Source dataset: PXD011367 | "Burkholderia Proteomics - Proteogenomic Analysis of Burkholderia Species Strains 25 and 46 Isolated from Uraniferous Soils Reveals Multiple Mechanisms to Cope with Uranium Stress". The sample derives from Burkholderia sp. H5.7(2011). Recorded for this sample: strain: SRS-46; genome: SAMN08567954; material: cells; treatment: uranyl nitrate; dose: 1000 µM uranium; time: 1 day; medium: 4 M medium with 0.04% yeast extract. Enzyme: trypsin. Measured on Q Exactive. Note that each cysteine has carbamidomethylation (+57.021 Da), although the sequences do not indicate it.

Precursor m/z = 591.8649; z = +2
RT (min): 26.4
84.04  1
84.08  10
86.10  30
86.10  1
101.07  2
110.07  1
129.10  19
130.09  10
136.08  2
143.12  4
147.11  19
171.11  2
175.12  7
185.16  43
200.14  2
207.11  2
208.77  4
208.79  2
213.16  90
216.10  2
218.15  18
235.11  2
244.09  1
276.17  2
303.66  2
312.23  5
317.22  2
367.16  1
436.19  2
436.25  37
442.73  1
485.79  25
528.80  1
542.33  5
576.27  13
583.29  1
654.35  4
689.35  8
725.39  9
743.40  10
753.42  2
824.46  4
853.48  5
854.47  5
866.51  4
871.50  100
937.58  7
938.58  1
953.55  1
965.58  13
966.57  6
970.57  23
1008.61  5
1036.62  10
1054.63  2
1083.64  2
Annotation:
147.11	y(1) +K
218.15	y(2) +A
317.22	y(3) +V
871.50	y(8)
436.25	y(8)(2+)
970.57	y(9) +V
485.79	y(9)(2+)
1083.64	y(10) +L
542.33	y(10)(2+)
213.16	b(2) +VL
312.23	b(3) +V
866.51	b(8)
965.58	b(9) +V
1036.62	b(10) +A
129.10	y(1)-H2O
130.09	y(1)-NH3
200.14	y(2)-H2O
853.48	y(8)-H2O
854.47	y(8)-NH3
953.55	y(9)-NH3
185.16	a(2)
937.58	a(9)
143.12	int AV-CO
171.11	int AV
654.35	int PTREAV
84.04	immonium E-H2O
84.08	immonium K-NH3
86.10	immonium L/I
Call: VLVPTREAVAK [99%]
Formula: C53H95N15O15
Precursor mass error: +1.7 ppm
Matched intensity: 84%
Bonds covered: 6 of 10
Observed mass: 1181.715 Da
Order not fixed by the main ion series: P4-A8